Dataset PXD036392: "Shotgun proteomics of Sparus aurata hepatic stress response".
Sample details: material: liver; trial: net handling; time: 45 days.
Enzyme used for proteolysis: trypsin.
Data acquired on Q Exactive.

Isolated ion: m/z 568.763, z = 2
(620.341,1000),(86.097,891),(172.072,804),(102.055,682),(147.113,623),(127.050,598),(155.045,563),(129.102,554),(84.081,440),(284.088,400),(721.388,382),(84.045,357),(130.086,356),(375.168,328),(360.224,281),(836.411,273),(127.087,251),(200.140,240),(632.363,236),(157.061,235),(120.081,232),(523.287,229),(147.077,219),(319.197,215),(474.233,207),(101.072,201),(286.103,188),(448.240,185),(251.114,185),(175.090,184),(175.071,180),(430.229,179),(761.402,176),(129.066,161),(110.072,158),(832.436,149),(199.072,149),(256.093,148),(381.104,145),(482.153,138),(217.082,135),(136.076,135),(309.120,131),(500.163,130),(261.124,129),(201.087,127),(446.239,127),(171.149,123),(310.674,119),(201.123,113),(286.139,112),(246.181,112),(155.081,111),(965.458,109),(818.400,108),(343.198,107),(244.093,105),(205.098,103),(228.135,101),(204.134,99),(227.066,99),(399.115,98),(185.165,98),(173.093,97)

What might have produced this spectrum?
- GNEDTPYNVK (prob. 99%)

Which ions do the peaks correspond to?
84.05 = Imm-E-H2O, 84.08 = Imm-K-NH3, 102.06 = Imm-E, 129.10 = y1-H2O, 130.09 = y1-NH3, 136.08 = Imm-Y, 147.11 = y1, 155.05 = b2-NH3, 172.07 = b2, 246.18 = y2, 284.09 = b3-NH3, 310.67 = y5++, 343.20 = y3-NH3, 360.22 = y3, 375.17 = int(PYN), 399.12 = b4-NH3, 474.23 = int(PYNV), 500.16 = b5-NH3, 523.29 = y4, 620.34 = y5, 721.39 = y6, 818.40 = y7-H2O, 836.41 = y7, 965.46 = y8
Probable second peptide in the scan: SSEAEAIETAK [z=2] - 175.07 = b2, 319.20 = y3, 448.24 = y4, 632.36 = y6, 761.40 = y7, 832.44 = y8